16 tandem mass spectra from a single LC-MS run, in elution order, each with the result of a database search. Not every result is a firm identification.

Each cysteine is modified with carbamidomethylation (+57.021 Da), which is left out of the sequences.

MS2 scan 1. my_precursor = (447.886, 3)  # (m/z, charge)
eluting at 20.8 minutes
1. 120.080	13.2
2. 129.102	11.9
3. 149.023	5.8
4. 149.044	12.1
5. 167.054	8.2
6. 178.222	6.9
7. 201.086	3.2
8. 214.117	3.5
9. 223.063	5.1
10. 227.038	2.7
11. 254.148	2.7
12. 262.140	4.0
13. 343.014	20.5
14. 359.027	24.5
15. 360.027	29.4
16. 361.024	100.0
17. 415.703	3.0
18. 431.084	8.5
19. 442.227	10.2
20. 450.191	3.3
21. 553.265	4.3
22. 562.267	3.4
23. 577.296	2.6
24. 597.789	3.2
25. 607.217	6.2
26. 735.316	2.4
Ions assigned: {"y(10)++": 562.267, "y(11)++ +A": 597.789, "y(10)-H2O++": 553.265, "Imm-F": 120.080}
Top hit: FAEEAGFDKATR (60%)

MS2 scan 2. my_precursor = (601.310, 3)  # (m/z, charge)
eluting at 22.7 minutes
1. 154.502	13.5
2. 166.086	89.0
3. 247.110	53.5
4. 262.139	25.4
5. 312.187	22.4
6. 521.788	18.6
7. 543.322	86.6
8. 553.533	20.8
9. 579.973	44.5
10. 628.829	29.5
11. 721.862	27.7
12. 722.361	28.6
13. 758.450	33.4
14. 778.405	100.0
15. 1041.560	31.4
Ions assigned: no ion series assigned
Top hit: unknown

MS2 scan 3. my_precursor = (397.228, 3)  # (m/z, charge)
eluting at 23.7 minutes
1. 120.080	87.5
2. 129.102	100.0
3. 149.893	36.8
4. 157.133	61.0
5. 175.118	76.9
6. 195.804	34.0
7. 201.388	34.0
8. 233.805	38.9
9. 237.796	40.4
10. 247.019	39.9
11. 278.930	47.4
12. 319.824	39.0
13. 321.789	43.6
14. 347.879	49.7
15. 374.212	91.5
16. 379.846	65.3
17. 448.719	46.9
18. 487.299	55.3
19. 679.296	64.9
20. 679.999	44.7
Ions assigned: no ion series assigned
Top hit: unidentified

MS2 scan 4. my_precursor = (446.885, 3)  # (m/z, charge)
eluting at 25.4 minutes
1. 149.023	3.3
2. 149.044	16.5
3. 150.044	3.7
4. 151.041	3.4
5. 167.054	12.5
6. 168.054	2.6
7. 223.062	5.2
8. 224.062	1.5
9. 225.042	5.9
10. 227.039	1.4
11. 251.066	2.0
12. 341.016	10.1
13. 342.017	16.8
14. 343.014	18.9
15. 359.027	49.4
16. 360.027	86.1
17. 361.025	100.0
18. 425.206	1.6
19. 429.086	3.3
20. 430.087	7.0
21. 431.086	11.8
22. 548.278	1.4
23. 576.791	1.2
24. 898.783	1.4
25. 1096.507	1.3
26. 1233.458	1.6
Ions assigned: {"y(10)++": 548.278, "y(11)++ +G": 576.791}
Top hit: WGSM(+15.99)AMGASLRR (35%); alternatively WGSMAM(+15.99)GASLRR (25%)
The peaks do not settle the modification site.

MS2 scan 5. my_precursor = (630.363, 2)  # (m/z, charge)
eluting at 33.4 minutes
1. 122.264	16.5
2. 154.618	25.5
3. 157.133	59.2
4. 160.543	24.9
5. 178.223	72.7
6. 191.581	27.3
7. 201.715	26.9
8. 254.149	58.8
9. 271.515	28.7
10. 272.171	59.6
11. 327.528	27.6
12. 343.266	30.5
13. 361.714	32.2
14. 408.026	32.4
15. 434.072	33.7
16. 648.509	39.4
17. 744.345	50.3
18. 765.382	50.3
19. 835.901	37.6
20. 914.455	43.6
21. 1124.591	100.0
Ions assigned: no ion series assigned
Top hit: unidentified

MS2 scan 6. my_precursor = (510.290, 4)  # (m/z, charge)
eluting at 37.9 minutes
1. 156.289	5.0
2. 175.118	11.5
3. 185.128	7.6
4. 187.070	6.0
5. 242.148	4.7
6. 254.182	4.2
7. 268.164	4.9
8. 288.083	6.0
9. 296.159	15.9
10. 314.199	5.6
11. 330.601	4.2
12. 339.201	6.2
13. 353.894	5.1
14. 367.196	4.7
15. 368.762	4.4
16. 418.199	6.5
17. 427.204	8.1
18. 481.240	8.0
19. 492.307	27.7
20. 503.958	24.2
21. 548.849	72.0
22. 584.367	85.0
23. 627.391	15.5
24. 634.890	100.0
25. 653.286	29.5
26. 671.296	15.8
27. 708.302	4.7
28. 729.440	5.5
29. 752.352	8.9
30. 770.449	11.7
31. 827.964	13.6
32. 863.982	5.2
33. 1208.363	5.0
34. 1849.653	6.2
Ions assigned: {"y(1)+ +R": 175.118, "y(6)+": 627.391, "y(6)++": 314.199, "y(9)++ +TRV": 492.307, "y(10)++ +L": 548.849, "y(11)++ +A": 584.367, "y(12)++ +T": 634.890, "y(15)++ +GDV": 770.449, "y(16)++ +D": 827.964, "b(7)+": 671.296, "b(3)-NH3+": 296.159, "b(4)-NH3+": 367.196, "b(5)-H2O+": 481.240, "b(7)-H2O+": 653.286, "b(8)-H2O+": 752.352, "int. AL": 185.128, "int. AD": 187.070, "int. PGI": 268.164, "int. DGD": 288.083}
Top hit: QALADGDVTALTRVPGIGKR (90%)
Formula: C87H152N28O28
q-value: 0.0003
Species: Mycolicibacterium smegmatis

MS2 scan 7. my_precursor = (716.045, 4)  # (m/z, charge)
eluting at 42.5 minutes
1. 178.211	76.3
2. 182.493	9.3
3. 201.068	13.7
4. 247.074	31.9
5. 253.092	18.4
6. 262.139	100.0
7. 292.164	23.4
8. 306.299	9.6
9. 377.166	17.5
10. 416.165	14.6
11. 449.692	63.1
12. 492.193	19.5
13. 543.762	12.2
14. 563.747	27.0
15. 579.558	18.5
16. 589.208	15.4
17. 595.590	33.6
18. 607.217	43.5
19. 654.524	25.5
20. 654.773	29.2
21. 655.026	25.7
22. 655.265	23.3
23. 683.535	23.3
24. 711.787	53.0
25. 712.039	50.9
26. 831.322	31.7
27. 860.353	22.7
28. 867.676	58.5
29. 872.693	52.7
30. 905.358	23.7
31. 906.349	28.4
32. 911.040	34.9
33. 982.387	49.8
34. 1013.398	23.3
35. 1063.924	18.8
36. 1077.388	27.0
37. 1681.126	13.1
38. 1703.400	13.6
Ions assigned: no ion series assigned
Top hit: not identified

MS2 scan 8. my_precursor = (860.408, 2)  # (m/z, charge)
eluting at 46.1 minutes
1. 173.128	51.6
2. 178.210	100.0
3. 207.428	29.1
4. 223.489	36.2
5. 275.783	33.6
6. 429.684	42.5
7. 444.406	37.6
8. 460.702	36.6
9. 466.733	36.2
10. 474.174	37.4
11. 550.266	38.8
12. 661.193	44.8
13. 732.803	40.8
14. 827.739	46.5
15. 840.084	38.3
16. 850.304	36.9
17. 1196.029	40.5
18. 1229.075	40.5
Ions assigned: no ion series assigned
Top hit: unassigned

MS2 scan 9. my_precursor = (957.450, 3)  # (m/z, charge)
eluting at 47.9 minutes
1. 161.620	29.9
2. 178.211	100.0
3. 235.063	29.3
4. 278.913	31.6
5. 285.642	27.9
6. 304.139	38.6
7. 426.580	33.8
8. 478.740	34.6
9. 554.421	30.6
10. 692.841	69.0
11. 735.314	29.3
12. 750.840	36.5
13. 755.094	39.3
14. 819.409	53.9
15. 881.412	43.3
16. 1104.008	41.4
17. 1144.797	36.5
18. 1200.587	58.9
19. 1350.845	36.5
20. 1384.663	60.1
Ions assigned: {"y(8)+": 819.409, "y(9)++ +H": 478.740, "y(11)+ +PF": 1200.587, "y(13)+ +PS": 1384.663, "y(13)++": 692.841, "y(20)++": 1104.008}
Top hit: AASPHSLCEFIDASPSPFHVCATAAAR (60%)

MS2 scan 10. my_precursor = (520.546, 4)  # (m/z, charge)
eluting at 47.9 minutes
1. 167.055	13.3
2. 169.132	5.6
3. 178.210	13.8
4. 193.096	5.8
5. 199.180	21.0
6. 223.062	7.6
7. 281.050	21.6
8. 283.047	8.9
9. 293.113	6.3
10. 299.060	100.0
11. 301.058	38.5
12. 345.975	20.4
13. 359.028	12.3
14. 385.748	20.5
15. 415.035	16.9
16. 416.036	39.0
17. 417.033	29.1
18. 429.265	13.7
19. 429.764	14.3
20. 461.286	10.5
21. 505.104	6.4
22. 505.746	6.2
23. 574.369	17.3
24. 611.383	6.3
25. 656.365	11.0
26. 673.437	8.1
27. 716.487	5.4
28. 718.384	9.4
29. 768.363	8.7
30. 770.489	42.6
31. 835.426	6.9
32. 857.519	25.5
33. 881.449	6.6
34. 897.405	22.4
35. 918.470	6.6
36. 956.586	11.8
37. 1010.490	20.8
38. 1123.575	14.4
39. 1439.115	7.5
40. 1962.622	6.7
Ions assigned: {"y(3)+ +WKK": 461.286, "y(4)+ +L": 574.369, "y(5)+ +V": 673.437, "y(6)+ +P": 770.489, "y(6)++": 385.748, "y(7)+ +S": 857.519, "y(7)++": 429.265, "y(8)+ +V": 956.586, "b(5)+": 611.383, "b(9)+": 1123.575, "a(2)+": 199.180, "y(7)++ M+1": 429.764}
Top hit: ILDRLYGYEVSPVLWKK (90%)
Formula: C100H155N23O25
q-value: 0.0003
Species: Mycolicibacterium smegmatis

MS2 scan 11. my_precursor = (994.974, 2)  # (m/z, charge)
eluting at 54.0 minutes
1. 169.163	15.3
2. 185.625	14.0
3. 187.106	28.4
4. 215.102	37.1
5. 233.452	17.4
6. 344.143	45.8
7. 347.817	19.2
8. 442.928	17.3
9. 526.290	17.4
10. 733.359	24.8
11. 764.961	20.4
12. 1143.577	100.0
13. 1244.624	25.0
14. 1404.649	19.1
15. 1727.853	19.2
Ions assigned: {"y(6)+": 733.359, "y(10)+": 1143.577, "y(11)+ +T": 1244.624, "y(12)+ +C": 1404.649, "b(2)+ +DV": 215.102, "b(3)+ +E": 344.143, "a(2)+": 187.106}
Top hit: DVEIQCTPELAQMEIGR (90%)
Formula: C82H137N23O30S2
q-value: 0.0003
Species: Mycolicibacterium smegmatis

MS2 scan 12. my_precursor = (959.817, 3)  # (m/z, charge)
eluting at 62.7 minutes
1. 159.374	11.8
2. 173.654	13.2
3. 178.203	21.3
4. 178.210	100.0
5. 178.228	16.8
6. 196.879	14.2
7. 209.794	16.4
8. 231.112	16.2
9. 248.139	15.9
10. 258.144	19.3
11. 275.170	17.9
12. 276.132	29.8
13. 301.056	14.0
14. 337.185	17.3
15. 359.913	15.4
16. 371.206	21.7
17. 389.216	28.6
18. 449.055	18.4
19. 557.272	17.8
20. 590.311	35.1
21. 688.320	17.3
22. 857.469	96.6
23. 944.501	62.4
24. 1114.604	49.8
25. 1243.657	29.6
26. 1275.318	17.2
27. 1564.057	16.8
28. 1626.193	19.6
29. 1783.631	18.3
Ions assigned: {"y(2)+ +QK": 275.170, "y(5)+ +SID": 590.311, "y(8)+ +PAV": 857.469, "y(9)+ +S": 944.501, "y(11)+ +GL": 1114.604, "y(12)+ +E": 1243.657, "b(2)+ +QF": 276.132, "b(3)+ +L": 389.216, "y(2)-NH3+": 258.144, "b(3)-H2O+": 371.206, "b(5)-NH3+": 557.272, "a(2)+": 248.139}
Top hit: QFLGQMDKPDVDFIEGLSPAVSIDQK (90%)
Formula: C128H201N31O42S
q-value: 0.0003
Species: Mycolicibacterium smegmatis

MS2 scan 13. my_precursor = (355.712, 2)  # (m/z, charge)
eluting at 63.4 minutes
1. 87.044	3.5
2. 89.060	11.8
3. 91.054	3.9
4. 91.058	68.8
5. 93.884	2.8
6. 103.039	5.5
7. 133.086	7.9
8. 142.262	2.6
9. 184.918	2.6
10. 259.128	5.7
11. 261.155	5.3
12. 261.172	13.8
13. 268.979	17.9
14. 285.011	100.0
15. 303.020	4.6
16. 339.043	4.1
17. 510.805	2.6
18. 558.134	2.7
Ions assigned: no ion series assigned
Top hit: unassigned

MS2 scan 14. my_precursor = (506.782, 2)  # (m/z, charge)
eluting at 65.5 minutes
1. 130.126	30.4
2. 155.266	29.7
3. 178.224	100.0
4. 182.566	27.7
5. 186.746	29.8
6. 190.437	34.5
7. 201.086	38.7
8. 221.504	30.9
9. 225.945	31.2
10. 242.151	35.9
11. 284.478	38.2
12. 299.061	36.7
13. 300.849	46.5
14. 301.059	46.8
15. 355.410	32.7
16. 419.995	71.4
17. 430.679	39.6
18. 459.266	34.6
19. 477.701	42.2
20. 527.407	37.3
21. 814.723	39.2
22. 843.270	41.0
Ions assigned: no ion series assigned
Top hit: none found

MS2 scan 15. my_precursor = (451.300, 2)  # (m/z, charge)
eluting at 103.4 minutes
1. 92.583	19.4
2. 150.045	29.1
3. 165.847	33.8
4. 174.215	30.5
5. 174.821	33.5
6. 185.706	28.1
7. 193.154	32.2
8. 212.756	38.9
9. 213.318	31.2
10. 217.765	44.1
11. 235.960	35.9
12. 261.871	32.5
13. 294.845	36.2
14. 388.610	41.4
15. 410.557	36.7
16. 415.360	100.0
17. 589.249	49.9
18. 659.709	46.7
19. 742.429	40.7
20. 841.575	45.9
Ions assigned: no ion series assigned
Top hit: unknown

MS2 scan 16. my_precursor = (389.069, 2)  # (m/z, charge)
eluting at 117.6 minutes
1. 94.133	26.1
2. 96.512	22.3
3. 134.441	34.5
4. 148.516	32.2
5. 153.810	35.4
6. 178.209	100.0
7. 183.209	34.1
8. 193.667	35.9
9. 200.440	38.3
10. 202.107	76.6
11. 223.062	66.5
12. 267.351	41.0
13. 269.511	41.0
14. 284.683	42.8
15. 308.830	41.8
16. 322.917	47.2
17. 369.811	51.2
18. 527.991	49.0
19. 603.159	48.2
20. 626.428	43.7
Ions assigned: no ion series assigned
Top hit: no confident match

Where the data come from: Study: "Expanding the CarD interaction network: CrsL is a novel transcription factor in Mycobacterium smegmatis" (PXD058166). Sample origin: Mycolicibacterium smegmatis. Sample conditions: material: cells; genotype: ApeB-FLAG; treatment: anhydrotetracycline induction; dose: 10 ng/mL anhydrotetracycline; time: exponential phase (6 h); medium: Middlebrook 7H9 with 0.2% glycerol and 0.05% Tween 80; extract: anti-FLAG immunoprecipitation eluate. Enzymatic digestion was performed using trypsin. Mass spectrometer: Orbitrap Fusion Lumos. Fragmentation method: HCD.